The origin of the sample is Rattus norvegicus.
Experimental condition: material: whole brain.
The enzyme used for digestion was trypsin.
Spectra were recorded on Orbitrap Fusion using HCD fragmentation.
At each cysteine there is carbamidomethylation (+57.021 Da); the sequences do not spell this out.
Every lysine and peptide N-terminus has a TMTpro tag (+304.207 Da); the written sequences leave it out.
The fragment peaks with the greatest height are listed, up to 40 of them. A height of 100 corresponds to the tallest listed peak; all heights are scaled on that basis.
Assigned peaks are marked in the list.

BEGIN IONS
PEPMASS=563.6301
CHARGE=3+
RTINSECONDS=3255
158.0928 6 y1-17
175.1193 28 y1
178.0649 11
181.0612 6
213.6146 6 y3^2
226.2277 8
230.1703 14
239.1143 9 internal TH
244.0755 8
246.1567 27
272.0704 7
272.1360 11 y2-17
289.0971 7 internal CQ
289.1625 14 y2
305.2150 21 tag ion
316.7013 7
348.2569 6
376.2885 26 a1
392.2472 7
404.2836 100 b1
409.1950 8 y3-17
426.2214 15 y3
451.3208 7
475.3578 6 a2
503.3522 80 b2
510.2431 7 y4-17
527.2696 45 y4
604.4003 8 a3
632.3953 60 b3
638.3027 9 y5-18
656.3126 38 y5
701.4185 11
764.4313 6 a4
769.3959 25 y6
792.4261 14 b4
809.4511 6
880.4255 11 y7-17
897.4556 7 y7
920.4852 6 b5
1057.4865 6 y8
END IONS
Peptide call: VVECQLETHNR
Confidence in the match: almost certain, 99%
Formula: C64[13C]7H118N20[15N]2O23S | Theoretical neutral mass: 1687.8636 Da | Bonds covered: 10 of 10 | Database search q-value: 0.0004 | Precursor neutral mass: 1687.868 Da